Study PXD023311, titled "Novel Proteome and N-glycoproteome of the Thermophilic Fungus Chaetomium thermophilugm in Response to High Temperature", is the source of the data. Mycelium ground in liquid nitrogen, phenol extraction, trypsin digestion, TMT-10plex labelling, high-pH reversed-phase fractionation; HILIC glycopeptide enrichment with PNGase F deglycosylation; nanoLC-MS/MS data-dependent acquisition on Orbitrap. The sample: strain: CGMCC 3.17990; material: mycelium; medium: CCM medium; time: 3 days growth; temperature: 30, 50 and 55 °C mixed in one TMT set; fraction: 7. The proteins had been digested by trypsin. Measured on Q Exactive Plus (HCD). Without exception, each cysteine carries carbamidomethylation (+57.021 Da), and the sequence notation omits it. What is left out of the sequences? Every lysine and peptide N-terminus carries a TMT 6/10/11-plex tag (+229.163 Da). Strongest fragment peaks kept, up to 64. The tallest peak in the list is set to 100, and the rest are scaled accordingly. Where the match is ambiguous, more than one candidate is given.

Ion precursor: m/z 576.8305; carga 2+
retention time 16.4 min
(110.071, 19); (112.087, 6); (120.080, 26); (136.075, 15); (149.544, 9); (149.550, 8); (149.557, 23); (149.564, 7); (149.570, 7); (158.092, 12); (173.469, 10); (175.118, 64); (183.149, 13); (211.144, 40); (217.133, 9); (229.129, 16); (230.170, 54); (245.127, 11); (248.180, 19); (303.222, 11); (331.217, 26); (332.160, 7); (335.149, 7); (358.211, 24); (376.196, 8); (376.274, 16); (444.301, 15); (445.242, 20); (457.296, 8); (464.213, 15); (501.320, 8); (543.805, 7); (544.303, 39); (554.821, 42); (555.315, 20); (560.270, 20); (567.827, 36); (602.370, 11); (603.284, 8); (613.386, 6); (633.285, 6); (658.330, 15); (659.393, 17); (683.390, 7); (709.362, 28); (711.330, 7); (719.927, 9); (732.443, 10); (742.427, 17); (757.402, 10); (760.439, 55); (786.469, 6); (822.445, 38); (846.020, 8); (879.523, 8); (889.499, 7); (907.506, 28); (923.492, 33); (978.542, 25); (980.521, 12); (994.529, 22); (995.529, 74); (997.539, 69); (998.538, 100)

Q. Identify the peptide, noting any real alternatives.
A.
1. TLGTGTFAR | very strong, 99%

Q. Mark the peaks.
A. 175.12 y1 | 709.36 y7 | 822.45 y8 | 331.22 b1 | 444.30 b2 | 501.32 b3 | 602.37 b4 | 659.39 b5 | 760.44 b6 | 907.51 b7 | 978.54 b8 | 158.09 y1-NH3 | 229.13 y2-NH3 | 376.20 y3-NH3 | 742.43 b6-H2O | 889.50 b7-H2O | 303.22 a1 | 732.44 a6 | 567.83 p-H2O^2 | 112.09 imm(R-NH3) | 120.08 imm(F) | 230.17 intact tag

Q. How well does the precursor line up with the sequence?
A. Theoretical m/z = 576.8324, thus error = -3.2 ppm.

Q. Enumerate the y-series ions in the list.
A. y1, y7 and y8.

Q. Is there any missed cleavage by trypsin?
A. None present.

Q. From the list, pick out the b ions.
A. b1, b2, b3, b4, b5, b6, b7 and b8.